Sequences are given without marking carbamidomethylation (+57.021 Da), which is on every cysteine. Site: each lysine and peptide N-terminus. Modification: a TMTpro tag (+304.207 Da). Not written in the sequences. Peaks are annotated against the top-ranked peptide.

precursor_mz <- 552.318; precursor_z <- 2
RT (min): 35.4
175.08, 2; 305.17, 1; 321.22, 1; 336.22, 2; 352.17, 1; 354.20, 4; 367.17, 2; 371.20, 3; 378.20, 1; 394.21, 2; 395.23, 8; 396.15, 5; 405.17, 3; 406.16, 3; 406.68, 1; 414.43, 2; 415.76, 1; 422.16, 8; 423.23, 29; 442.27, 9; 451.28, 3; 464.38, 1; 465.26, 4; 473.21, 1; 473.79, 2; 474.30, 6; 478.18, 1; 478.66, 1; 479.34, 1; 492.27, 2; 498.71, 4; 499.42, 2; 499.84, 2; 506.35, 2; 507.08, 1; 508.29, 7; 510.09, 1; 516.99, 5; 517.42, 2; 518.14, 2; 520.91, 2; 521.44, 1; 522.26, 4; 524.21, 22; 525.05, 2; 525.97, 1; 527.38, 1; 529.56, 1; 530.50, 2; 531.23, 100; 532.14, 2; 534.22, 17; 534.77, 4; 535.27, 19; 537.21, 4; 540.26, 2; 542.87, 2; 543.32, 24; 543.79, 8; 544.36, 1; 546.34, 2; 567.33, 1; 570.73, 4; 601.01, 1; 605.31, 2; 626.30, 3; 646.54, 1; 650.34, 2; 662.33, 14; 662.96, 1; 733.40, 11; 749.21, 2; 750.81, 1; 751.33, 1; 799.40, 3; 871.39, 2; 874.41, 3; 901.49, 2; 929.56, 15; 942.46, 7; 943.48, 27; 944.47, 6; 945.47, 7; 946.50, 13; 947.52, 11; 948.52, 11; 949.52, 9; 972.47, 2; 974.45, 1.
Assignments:
mz,ion
175.08,y1 +R
371.20,y3 +PV
499.42,b2 +HG
733.40,b4 +YA
929.56,b6 +PV
354.20,y3-NH3
442.27,b1 or y4
662.33,b3 or y6
543.32,precursor-H2O(2+)
ID: HGYAPVR
Conf.: 0.90
Other candidates: nothing close
PTMs: only the fixed ones
Bond coverage: 3 of 6
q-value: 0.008
Protein's organism: Streptomyces formicae
Observed mass: 1102.621 Da

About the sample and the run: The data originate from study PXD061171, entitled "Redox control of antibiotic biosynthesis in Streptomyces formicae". Source species: Streptomyces formicae. Experimental condition: material: whole-cell biomass; medium: SFM agar; time: 5 days growth. The proteins had been digested by trypsin. The mass spectrometer used was Orbitrap Eclipse, with CID as the fragmentation method. Fragment masses are of low resolution, good to about 0.5 m/z.